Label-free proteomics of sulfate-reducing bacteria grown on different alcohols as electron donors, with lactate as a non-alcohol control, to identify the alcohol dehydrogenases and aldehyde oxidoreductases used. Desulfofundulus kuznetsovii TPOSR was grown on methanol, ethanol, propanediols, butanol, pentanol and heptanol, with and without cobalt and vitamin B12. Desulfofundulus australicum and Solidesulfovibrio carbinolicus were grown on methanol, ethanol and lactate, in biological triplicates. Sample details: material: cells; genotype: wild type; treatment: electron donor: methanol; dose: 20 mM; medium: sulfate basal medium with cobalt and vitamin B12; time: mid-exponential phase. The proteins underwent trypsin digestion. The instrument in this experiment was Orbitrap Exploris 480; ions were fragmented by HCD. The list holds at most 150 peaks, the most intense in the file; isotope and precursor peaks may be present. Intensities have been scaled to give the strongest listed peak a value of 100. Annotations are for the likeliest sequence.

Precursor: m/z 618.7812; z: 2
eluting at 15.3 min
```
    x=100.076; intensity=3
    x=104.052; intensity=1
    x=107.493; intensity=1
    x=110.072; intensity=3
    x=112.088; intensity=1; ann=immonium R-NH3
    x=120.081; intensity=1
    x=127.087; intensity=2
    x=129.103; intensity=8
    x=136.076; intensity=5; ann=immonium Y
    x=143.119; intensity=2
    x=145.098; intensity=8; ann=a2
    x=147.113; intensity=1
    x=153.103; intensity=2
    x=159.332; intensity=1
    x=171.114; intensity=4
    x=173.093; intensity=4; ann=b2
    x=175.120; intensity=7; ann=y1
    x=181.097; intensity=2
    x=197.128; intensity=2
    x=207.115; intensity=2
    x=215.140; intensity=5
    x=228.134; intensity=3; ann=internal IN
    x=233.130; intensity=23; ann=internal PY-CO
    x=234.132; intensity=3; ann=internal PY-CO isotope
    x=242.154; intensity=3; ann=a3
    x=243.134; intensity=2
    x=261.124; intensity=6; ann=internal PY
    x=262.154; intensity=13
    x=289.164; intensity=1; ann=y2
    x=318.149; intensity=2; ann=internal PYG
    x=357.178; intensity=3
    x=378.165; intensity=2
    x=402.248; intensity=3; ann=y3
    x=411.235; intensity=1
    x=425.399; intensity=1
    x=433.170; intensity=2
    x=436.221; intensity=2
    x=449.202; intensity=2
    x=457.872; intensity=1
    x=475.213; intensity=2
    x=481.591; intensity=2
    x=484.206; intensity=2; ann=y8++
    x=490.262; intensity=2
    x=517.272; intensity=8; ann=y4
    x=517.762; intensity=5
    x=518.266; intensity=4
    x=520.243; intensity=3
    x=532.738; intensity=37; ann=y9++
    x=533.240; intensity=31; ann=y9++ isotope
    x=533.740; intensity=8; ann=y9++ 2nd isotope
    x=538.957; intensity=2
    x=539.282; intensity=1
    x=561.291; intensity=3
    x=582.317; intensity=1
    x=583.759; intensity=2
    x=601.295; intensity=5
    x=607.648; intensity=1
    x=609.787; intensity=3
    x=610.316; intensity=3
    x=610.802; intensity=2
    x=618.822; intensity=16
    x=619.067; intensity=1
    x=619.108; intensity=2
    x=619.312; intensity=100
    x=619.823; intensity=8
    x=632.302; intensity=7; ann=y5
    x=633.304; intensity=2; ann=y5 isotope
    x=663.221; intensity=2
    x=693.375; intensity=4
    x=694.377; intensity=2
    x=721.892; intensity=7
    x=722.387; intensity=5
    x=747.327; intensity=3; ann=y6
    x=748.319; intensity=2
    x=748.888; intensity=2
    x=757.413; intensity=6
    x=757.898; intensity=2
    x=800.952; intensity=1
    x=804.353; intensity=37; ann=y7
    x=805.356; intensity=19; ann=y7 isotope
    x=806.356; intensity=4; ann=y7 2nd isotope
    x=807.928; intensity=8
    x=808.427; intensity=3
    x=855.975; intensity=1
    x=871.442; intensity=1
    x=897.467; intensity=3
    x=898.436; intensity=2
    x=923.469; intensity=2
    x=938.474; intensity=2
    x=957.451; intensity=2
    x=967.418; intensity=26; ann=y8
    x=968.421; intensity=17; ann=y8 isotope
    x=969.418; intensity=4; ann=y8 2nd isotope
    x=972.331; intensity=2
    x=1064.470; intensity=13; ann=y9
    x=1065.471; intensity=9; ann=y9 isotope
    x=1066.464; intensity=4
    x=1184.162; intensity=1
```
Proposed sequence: ATPYGDDDINR
Match confidence: 99%
Mods: none
Precursor error: +4.9 ppm
Intensity explained: 50%
Backbone bonds with an ion: 9 of 10
From protein: Sensory/regulatory protein RpfC (C3Y92_08115, A0A4P6HJY6)
Neutral mass: 1235.548 Da
Order taken from the database: A1-T2